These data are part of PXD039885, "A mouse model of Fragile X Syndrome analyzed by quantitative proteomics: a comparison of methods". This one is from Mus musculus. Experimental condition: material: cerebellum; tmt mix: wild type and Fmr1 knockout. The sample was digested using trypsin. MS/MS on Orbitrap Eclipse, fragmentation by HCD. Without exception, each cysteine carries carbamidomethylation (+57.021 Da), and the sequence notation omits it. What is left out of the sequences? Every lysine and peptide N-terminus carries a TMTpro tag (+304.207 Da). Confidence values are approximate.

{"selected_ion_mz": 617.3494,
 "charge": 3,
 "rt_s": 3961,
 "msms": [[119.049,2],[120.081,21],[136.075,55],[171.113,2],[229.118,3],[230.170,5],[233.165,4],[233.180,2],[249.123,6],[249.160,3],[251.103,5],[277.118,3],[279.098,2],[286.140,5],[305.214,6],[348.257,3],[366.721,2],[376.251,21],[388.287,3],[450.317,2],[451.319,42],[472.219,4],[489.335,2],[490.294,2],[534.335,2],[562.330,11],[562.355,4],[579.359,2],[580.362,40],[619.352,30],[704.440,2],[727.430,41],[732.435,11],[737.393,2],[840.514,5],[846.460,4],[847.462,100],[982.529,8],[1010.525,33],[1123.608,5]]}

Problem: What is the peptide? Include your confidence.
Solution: AWGLDYLFEK, high

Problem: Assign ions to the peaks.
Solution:
mz,ion
120.081,immonium F
136.075,immonium Y
171.113,int GL
229.118,int LD
249.123,int FE-CO
251.103,int DY-CO
277.118,int FE
279.098,int DY
286.140,int GLD
305.214,cleaved tag
348.257,a1
376.251,b1
451.319,y1
472.219,int WGLD
534.335,a2
562.330,b2
562.355,y2-H2O
580.362,y2
619.352,b3
704.440,a4
727.430,y3
732.435,b4
840.514,y4
847.462,b5
982.529,a6
1010.525,b6
1123.608,b7

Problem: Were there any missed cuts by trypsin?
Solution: No site was missed.

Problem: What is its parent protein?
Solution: Thiopurine S-methyltransferase (Tpmt, O55060), residues 224 to 233.

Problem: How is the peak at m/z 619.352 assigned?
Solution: That's b3 at m/z 619.352, in other words the first 3 residues (AWG), charge 1+.